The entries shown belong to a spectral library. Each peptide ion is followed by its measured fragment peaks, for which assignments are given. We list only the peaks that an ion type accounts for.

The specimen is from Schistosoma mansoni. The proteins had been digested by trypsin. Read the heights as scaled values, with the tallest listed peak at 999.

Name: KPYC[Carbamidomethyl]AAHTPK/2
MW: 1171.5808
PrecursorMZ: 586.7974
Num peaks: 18
84.081 999 Imm-K-NH3
101.108 95 a_1
110.071 578 Imm-H
129.102 627 y_1-H2O
130.086 109 y_1-NH3
136.076 105 Imm-Y
147.112 252 y_1
209.129 82 b_2-NH3
226.154 181 b_2
244.165 366 y_2
395.138 34 int YC[Carbamidomethyl]A
464.259 32 y_4-H2O
522.748 45 y_9^2+
691.314 38 b_6
766.364 46 y_7-H2O
784.368 40 y_7
929.427 112 b_8
1026.470 40 b_9
How sure: 0.99